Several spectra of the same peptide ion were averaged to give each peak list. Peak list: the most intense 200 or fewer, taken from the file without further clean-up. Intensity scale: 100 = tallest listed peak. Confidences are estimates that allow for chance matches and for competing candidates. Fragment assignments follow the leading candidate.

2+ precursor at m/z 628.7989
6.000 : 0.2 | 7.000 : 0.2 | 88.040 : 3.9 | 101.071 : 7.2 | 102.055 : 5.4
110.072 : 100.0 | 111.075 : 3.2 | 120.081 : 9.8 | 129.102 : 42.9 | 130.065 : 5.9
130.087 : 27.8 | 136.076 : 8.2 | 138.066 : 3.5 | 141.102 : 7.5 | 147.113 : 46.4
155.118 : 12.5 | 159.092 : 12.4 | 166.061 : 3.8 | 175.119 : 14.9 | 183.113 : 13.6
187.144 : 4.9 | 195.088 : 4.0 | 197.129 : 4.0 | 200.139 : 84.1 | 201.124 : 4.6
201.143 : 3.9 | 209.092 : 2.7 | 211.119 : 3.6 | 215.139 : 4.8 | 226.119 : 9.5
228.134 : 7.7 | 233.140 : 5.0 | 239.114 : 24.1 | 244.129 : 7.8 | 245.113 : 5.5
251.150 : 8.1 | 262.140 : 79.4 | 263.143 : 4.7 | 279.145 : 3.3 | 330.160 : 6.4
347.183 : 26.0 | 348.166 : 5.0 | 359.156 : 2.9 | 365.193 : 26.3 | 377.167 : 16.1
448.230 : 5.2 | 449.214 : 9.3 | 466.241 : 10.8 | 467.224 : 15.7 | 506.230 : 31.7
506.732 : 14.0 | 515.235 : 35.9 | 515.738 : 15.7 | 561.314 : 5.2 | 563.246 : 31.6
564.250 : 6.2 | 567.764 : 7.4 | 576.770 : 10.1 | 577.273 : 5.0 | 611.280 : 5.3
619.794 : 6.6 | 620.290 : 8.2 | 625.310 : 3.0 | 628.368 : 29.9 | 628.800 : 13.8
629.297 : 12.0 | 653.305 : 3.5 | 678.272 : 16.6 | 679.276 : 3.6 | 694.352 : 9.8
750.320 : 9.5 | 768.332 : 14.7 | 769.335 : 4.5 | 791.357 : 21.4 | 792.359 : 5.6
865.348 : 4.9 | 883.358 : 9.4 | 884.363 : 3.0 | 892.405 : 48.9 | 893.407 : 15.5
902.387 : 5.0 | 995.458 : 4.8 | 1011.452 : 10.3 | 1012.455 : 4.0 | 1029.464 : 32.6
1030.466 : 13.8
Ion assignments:
147.113	y1 +K
262.140	y2 +D
377.167	y3 +D
563.246	y4 +W
678.272	y5 +D
791.357	y6 +L
892.405	y7 +T
1029.464	y8 +H
515.235	y8^2
228.134	b2 +NI
365.193	b3 +H
466.241	b4 +T
694.352	b6 +LD
995.458	b8 +WD
129.102	y1-18
130.087	y1-17
244.129	y2-18
245.113	y2-17
359.156	y3-18
1011.452	y8-18
506.230	y8-18^2
347.183	b3-18
348.166	b3-17
448.230	b4-18
449.214	b4-17
561.314	b5-18
200.139	a2
619.794	parent-18^2
620.290	parent-17^2
628.800	parent^2
187.144	internal-TL-28
197.129	internal-TL-18
211.119	internal-HT-28
215.139	internal-TL
239.114	internal-HT
251.150	internal-IH
330.160	internal-TLD
467.224	internal-HTLD
88.040	D immonium
110.072	H immonium
159.092	W immonium
111.075	H immonium M+1
201.143	a2 M+1
263.143	y2 M+1
506.732	y8-18^2 M+1
515.738	y8^2 M+1
564.250	y4 M+1
629.297	parent^2 M+1
679.276	y5 M+1
792.359	y6 M+1
893.407	y7 M+1
1012.455	y8-18 M+1
1030.466	y8 M+1
Best match: NIHTLDWDDK (confidence 99%)
Theoretical neutral mass: 1255.5833 Da
Share of listed intensity explained: 80%
Cleavages seen: 8 of 9
Protein match: Glycerol kinase (glpK, P0A6F3)
Taxon: Escherichia coli
Order not shown by the fragments: N1-I2

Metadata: Taxonomy: Escherichia coli. Dissociation method: HCD.